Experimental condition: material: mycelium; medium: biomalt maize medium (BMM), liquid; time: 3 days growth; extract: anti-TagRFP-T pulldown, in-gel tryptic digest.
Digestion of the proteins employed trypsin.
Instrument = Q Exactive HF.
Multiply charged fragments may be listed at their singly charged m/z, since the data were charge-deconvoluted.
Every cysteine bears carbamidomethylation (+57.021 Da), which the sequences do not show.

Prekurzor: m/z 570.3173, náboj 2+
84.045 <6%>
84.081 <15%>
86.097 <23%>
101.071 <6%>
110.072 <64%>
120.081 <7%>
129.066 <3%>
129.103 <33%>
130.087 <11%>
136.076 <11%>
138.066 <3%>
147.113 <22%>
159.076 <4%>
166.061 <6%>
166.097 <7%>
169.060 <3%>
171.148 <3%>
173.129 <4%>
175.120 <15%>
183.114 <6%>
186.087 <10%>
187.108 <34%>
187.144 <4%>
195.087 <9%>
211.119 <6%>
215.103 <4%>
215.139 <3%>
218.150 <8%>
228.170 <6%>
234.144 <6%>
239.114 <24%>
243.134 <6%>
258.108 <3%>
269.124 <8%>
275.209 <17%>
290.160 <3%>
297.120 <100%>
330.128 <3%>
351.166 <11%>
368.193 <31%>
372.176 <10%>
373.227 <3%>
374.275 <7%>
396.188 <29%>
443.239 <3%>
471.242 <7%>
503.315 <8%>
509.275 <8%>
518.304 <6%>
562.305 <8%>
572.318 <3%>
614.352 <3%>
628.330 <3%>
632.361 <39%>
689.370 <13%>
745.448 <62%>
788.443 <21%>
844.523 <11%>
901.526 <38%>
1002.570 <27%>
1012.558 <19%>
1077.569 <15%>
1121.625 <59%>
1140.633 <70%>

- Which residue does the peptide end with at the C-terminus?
  R (arginine).

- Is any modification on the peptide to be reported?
  Nope.

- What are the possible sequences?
  HTIVGNPFVR (very high)

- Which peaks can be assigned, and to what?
  86.097: imm. L/I | 110.072: imm. H | 120.081: imm. F | 175.120: y1 | 211.119: a2 | 239.114: b2 | 269.124: internal-GNP | 368.193: internal-VGNP | 518.304: y4 | 632.361: y5 | 689.370: y6 | 788.443: y7 | 901.526: y8 | 1002.570: y9

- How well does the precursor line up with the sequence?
  Referenced to the computed m/z of 570.3196, the error is -4.1 ppm.

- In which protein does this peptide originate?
  ABC transporter domain-containing protein (SMACR_00699, A0A8S9A041), residues 301 to 310.

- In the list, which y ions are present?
  y1, y4, y5, y6, y7, y8 and y9.

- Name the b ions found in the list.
  b2.